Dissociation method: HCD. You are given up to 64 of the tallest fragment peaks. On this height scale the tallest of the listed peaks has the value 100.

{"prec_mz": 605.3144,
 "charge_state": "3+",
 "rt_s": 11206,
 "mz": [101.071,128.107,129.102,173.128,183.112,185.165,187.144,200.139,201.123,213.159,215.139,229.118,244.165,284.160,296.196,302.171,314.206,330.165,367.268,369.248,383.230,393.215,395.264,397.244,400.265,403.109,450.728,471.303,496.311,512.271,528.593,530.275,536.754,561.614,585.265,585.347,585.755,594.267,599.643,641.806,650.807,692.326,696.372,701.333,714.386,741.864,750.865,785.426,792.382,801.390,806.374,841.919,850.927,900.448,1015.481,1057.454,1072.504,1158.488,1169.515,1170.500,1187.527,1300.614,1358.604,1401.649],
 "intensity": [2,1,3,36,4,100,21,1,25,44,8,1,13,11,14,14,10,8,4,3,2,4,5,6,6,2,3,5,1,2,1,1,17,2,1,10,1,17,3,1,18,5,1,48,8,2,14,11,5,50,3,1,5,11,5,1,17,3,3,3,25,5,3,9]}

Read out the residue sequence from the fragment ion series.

Precursor neutral mass is 1812.921 Da (m/z 605.3144, charge state 3+).

y ions: C-terminus first, starting mass water plus a proton (19.018):
y2 244.165: +225.147 = a gap that may be K + P (this step gives no order)
y3 400.265: +156.100 = R
y4 471.303: +71.038 = A
y5 585.347: +114.044 = N
y6 714.386: +129.039 = E
y7 785.426: +71.040 = A
y8 900.448: +115.022 = D
y9 1015.481: +115.033 = D
y10 1072.504: +57.023 = G
y11 1187.527: +115.023 = maybe D
y12 1300.614: +113.087 = L/I
y13 1401.649: +101.035 = T
From the last y ion to the intact peptide (MH+): 412.28 = an unread stretch

Reading the b ions from the N-terminus, with a proton (1.007) as the start:
b2 213.159: +212.152 = a gap that may be L/I + V (this step gives no order)
b3 314.206: +101.047 = T

Joining the ladders at b 314.206 and y 1401.649: 99.08 = V

Result: [212.152]TVTL[115.023]GDDAENAR[225.147], incomplete where a mass is shown. L stands for leucine or isoleucine, which have the same mass.

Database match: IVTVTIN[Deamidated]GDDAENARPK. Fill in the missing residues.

212.152 = IV (calculated 212.152)
115.023 = N[Deamidated] (calculated 115.027)
225.147 = PK (calculated 225.148)
Peptide mass: 1812.922 Da (calculated).

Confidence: 0.99
Interpreted peaks: a2 = 185.165; y15(2+) = 801.390; y13(2+) = 701.333; b2 = 213.159; internal VT-28 = 173.128; internal VT = 201.123; y11 = 1187.527; internal TI-28 = 187.144; y12(2+) = 650.807; y10 = 1072.504; y11(2+) = 594.267; y10(2+) = 536.754; internal TVT = 302.171; y14(2+) = 750.865; b3-18 = 296.196; y2 = 244.165; y7 = 785.426; y8 = 900.448; internal TVT-18 = 284.160; y5 = 585.347; b3 = 314.206; y13 = 1401.649; internal TIN[Deamidated] = 330.165; internal TI = 215.139; y6 = 714.386; y3 = 400.265; y4 = 471.303; y15-18(2+) = 792.382; y12 = 1300.614; y16(2+) = 850.927; b4-18 = 395.264; y13-18(2+) = 692.326; y9 = 1015.481; internal VT-18 = 183.112; y7(2+) = 393.215; y1-18 = 129.102; y8(2+) = 450.728; y11-18 = 1169.515; precursor-17(3+) = 599.643; y11-17 = 1170.500; internal N[Deamidated]GDD = 403.109; y14-18(2+) = 741.864; y16-18(2+) = 841.919; b5-18 = 496.311; internal IN[Deamidated] = 229.118; y11-18(2+) = 585.265; y11-17(2+) = 585.755; y12-18(2+) = 641.806; y6-18 = 696.372